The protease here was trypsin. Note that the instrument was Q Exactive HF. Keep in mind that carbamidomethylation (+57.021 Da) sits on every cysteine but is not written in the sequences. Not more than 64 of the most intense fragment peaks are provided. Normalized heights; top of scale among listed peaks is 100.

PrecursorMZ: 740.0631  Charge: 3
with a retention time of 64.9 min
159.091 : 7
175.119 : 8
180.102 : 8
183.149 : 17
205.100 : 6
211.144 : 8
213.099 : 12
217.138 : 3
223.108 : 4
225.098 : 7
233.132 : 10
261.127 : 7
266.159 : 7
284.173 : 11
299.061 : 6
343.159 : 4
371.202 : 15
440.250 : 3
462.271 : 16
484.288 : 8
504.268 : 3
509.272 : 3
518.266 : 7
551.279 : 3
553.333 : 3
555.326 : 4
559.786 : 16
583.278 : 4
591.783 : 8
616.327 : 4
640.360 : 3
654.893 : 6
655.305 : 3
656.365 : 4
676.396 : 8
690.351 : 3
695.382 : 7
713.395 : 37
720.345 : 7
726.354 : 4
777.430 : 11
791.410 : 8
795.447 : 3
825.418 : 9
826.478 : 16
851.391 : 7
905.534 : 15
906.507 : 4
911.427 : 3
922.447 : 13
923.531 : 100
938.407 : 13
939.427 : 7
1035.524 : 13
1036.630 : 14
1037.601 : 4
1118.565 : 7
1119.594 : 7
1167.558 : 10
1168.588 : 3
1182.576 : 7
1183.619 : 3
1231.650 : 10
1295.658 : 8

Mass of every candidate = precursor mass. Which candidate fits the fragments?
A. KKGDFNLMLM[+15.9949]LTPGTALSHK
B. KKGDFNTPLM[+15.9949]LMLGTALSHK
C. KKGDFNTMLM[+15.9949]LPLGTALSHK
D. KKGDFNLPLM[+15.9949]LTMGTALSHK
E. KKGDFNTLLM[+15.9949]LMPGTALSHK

Choice C, KKGDFNTMLM[+15.9949]LPLGTALSHK.

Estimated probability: 99%
Fragment assignments: 183.149: int(LP-CO) | 211.144: int(LP) | 225.098: int(SH) | 233.132: int(LM[+15.9949]-CO) | 261.127: int(LM[+15.9949]) | 266.159: y2-H2O | 284.173: y2 | 371.202: y3 | 440.250: int(PLGTA) | 462.271: y9²⁺ | 484.288: y4 | 509.272: b9-H2O²⁺ | 518.266: b9²⁺ | 553.333: int(PLGTAL) | 555.326: y5 | 583.278: b10-NH3²⁺ | 591.783: b10²⁺ | 640.360: y12-NH3²⁺ | 656.365: y6 | 690.351: b6 | 695.382: y7-H2O | 713.395: y7 | 791.410: b7 | 826.478: y8 | 905.534: y9-H2O | 906.507: y9-NH3 | 922.447: b8 | 923.531: y9 | 1035.524: b9 | 1036.630: y10 | 1118.565: b10-CH4SO | 1182.576: b10 | 1231.650: b11-CH4SO | 1295.658: b11